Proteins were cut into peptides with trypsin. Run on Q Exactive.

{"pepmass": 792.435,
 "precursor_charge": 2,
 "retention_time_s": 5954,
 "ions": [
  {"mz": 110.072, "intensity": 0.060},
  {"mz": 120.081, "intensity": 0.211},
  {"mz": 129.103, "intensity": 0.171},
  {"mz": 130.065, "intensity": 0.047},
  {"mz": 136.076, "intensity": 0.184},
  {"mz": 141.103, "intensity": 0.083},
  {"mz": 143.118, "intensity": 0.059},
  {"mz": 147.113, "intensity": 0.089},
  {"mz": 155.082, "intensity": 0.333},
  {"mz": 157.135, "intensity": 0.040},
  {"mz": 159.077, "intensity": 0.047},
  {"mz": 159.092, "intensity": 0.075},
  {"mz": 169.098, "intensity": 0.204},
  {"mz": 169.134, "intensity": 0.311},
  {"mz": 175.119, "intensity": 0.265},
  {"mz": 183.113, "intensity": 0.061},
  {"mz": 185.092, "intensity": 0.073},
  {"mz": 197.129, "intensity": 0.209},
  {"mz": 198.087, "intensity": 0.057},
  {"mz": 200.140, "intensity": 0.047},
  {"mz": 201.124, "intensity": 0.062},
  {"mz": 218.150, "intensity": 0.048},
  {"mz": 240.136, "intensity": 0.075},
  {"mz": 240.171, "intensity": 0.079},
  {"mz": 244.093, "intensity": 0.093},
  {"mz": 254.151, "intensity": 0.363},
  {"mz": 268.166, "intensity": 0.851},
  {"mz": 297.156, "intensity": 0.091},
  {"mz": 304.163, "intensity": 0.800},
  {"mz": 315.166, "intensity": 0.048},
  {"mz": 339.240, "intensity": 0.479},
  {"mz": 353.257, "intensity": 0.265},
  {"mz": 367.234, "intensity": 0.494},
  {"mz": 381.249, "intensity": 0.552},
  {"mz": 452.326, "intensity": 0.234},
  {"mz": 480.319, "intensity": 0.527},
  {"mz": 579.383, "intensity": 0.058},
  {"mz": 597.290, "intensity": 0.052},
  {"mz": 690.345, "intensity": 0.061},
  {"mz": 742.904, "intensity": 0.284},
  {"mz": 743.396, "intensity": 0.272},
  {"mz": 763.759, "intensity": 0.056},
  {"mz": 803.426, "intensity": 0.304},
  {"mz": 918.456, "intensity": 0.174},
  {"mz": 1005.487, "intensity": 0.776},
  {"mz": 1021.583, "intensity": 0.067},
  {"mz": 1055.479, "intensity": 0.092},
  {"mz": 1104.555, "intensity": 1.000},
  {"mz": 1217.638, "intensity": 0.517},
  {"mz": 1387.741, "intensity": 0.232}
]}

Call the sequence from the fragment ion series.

Taking the precursor at m/z 792.435 with its charge of 2+, we get a neutral mass of 1582.855 Da.

Starting from water plus a proton (19.018), the y series reads from the C-terminus:
y1 175.119: +156.101 = R
y2 304.163: +129.044 = E
y? 690.345: +386.182 = an unassigned stretch
y? 803.426: +113.081 = L/I
y? 918.456: +115.030 = D
y? 1005.487: +87.031 = S
y? 1104.555: +99.068 = V
y? 1217.638: +113.083 = L/I
y? 1387.741: +170.103 = a mass that would fit A + V, or G + L/I
From the last y ion to the whole peptide (MH+): 196.12 = a mass that would fit P + V

The b-ion series, read from the N-terminus, with a start of 1.007 (one proton):
b2 197.129: +196.122 = a mass that would fit P + V
b3 254.151: +57.022 = G
b4 367.234: +113.083 = L/I
b5 480.319: +113.085 = L/I
b6 579.383: +99.064 = V

Together the steps give {196.122}GLLVSDL{386.182}ER, with each open stretch written as its mass. L is written for L/I.

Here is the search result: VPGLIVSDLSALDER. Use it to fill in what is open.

VP accounts for the 196.122 gap (calc. 196.121).
SALD accounts for the 386.182 gap (calc. 386.180).
Its calculated mass is 1582.857 Da, and the precursor gives 1582.855.

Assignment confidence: near certain, 99%
Peak assignments: 175.119 is y1; 304.163 is y2; 690.345 is y6; 803.426 is y7; 918.456 is y8; 1005.487 is y9; 1104.555 is y10; 1217.638 is y11; 1387.741 is y13; 742.904 is y14^2+; 197.129 is b2; 254.151 is b3; 367.234 is b4; 480.319 is b5; 579.383 is b6; 169.134 is a2; 339.240 is a4; 452.326 is a5; 155.082 is int. PG; 159.077 is int. SA; 183.113 is int. LS-18; 201.124 is int. LS; 268.166 is int. PGL; 381.249 is int. PGLI